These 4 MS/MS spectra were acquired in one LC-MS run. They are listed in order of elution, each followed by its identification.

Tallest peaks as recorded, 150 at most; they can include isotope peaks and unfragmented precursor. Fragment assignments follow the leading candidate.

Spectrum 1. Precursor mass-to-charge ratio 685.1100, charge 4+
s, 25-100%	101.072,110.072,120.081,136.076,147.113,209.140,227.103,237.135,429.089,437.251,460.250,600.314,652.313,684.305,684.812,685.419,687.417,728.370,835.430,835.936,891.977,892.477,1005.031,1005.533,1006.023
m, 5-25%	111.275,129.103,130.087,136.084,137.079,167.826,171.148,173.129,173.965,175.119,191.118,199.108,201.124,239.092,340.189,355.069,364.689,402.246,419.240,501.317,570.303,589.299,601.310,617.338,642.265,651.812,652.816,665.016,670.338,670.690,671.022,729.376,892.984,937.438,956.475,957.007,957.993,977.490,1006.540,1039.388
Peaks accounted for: 101.072 = immonium Q; 110.072 = immonium H; 129.103 = y(1)-H2O; 130.087 = y(1)-NH3; 136.076 = immonium Y; 137.079 = immonium Y iso1; 147.113 = y(1); 199.108 = int PE-CO; 201.124 = y(2)-NH3; 209.140 = a(2); 227.103 = int PE; 237.135 = b(2); 340.189 = int PEL; 364.689 = b(6)²⁺; 419.240 = b(4)-H2O; 437.251 = b(4); 460.250 = y(5); 589.299 = y(6); 600.314 = b(5); 728.370 = b(6); 729.376 = b(6) iso1; 835.430 = y(15)²⁺; 835.936 = y(15)²⁺ iso1; 891.977 = y(16)²⁺; 892.477 = y(16)²⁺ iso1; 892.984 = y(16)²⁺ iso2; 937.438 = b(8)-NH3; 1005.031 = y(18)²⁺; 1005.533 = y(18)²⁺ iso1
Possible sequences:
1. HVSLYQPELATRPWIQDIEGANAK with an M+1 precursor (fairly high)

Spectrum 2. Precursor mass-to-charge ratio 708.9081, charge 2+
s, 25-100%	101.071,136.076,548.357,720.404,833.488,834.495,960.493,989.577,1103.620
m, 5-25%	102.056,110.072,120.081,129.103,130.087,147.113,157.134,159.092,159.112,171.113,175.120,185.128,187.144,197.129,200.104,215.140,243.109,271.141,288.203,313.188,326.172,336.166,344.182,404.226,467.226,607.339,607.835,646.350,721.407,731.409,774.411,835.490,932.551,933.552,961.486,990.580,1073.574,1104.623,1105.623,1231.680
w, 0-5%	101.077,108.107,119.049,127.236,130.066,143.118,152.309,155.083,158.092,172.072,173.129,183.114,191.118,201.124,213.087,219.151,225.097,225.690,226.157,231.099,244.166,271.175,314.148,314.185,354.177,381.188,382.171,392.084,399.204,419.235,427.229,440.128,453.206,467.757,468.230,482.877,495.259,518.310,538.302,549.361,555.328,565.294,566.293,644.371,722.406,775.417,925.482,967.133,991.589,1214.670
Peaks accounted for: 101.071 = immonium Q; 120.081 = immonium F; 143.118 = int LG-CO; 157.134 = a(2); 158.092 = y(1)-NH3; 171.113 = int LG; 172.072 = int NG; 175.120 = y(1); 185.128 = b(2); 200.104 = int AQ; 243.109 = int QN; 271.141 = int NGV; 271.175 = y(2)-NH3; 288.203 = y(2); 313.188 = b(3); 314.148 = int AQN; 427.229 = b(4); 467.226 = b(5)-NH3; 548.357 = y(4); 549.361 = y(4) iso1; 566.293 = b(6)-NH3; 607.339 = y(11)-H2O²⁺; 607.835 = y(11)-H2O²⁺ iso1; 646.350 = y(5)-NH3; 720.404 = y(6); 721.407 = y(6) iso1; 722.406 = y(6) iso2; 833.488 = y(7); 834.495 = y(7) iso1; 932.551 = y(8); 933.552 = y(8) iso1; 989.577 = y(9); 990.580 = y(9) iso1; 991.589 = y(9) iso2; 1103.620 = y(10); 1104.623 = y(10) iso1; 1105.623 = y(10) iso2; 1231.680 = y(11)
Possible sequences:
1. IAQNGVLGDFIIR with an M+1 precursor (high)

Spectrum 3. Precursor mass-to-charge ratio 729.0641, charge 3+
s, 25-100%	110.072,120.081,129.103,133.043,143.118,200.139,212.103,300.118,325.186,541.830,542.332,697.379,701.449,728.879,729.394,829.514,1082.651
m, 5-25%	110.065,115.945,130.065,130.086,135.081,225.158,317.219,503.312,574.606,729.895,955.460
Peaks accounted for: 129.103 = y(1)-H2O; 130.086 = y(1)-NH3; 133.043 = immonium C(cam); 300.118 = b(3)-H2O; 317.219 = y(3); 325.186 = int PLN; 503.312 = y(5); 541.830 = y(11)²⁺; 542.332 = y(11)²⁺ iso1; 701.449 = y(7); 829.514 = y(8); 1082.651 = y(11)
Possible sequences:
1. DTTPLNVLC[+57.0215]SPGVQVVSVGIK with an M+2 precursor (fairly high)

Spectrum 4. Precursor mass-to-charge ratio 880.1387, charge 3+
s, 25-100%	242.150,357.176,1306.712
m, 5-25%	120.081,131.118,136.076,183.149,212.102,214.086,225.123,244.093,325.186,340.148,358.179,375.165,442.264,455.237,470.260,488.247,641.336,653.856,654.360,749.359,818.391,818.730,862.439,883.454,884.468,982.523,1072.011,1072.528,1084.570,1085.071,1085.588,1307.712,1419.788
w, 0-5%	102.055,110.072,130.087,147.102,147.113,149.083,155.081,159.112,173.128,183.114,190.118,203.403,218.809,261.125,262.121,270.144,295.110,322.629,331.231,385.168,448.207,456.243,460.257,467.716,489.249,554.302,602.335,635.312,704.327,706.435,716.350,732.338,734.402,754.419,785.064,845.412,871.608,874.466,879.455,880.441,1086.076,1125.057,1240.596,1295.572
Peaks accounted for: 102.055 = immonium E; 110.072 = immonium H; 120.081 = immonium F; 130.087 = y(1)-NH3; 136.076 = immonium Y; 147.113 = y(1); 212.102 = int PN; 225.123 = b(2)-NH3; 242.150 = b(2); 244.093 = int QD; 325.186 = int NLP; 340.148 = b(3)-NH3; 357.176 = b(3); 358.179 = b(3) iso1; 375.165 = int PYN; 442.264 = a(4); 455.237 = y(4); 456.243 = int NLVE; 470.260 = b(4); 488.247 = int IPYN; 489.249 = int IPYN iso1; 554.302 = y(5); 641.336 = y(6); 653.856 = y(12)²⁺; 654.360 = y(12)²⁺ iso1; 749.359 = int PYNIFN; 754.419 = y(7); 883.454 = y(8); 982.523 = y(9); 1084.570 = y(19)²⁺; 1085.071 = y(19)²⁺ iso1; 1306.712 = y(12); 1307.712 = y(12) iso1; 1419.788 = y(13)
Possible sequences:
1. LQDIPYNIFNLPNLVELSVGHNK with an M+1 precursor (high)

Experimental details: Organism: Macaca mulatta. Pharmacoproteomics of rhesus macaque cerebrospinal fluid after a single oral dose of the BACE inhibitor MBI-4 or vehicle, to find in vivo BACE1 substrates. CSF was sampled before dosing and at 12 and 24 h after dosing, with three animals per dose level. Experimental condition: material: cerebrospinal fluid. The protease used was trypsin. Measured on Q Exactive (HCD).